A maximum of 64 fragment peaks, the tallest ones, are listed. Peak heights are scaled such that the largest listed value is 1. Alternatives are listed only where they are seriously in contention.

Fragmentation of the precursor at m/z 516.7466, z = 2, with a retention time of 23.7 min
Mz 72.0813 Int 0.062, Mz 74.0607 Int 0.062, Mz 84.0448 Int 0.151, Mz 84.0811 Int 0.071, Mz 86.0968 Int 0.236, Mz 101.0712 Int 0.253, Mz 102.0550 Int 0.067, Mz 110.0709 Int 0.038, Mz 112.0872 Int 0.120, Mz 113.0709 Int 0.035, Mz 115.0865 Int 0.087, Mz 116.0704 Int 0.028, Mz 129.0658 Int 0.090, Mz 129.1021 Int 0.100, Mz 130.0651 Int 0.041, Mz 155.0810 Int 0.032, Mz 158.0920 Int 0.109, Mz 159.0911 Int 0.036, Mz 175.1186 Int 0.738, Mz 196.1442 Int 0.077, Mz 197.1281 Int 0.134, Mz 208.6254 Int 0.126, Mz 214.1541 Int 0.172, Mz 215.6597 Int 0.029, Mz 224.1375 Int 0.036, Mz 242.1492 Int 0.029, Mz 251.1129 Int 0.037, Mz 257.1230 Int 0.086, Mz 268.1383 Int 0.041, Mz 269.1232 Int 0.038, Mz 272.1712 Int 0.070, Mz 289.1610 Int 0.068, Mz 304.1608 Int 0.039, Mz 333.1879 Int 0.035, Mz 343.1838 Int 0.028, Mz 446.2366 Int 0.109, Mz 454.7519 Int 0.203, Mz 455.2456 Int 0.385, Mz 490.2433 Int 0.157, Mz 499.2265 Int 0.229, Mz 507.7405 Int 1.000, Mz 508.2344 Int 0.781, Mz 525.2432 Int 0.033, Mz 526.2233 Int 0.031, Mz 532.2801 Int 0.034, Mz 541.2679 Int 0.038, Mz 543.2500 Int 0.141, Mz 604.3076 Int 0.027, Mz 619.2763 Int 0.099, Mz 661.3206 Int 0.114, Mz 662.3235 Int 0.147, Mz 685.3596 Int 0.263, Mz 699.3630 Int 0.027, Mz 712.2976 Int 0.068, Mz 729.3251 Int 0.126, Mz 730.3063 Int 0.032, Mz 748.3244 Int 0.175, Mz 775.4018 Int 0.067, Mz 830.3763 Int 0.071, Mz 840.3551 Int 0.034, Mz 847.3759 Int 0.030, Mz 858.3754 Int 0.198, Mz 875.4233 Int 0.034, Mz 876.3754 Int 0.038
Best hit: QREEWER
Est. probability: 99%
Next best: nothing close
Mass error: +0.2 ppm | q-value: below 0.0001
Labelled peaks:
84.0448 E-H2O immonium
101.0712 a1
102.0550 E immonium
112.0872 R-NH3 immonium
158.0920 y1-NH3
159.0911 W immonium
175.1186 y1
268.1383 b2-NH3
304.1608 y2
490.2433 y3
507.7405 parent-H2O(2+)
508.2344 parent-NH3(2+)
525.2432 b4-H2O
526.2233 b4-NH3
543.2500 b4
619.2763 y4
712.2976 b5-NH3
729.3251 b5
730.3063 y5-H2O
748.3244 y5
830.3763 a6
840.3551 b6-H2O
858.3754 b6

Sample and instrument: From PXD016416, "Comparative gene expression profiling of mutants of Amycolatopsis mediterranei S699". This one is from Amycolatopsis mediterranei S699. Recorded for this sample: material: cells. The protease used was trypsin. The experiment used Q Exactive as its mass spectrometer.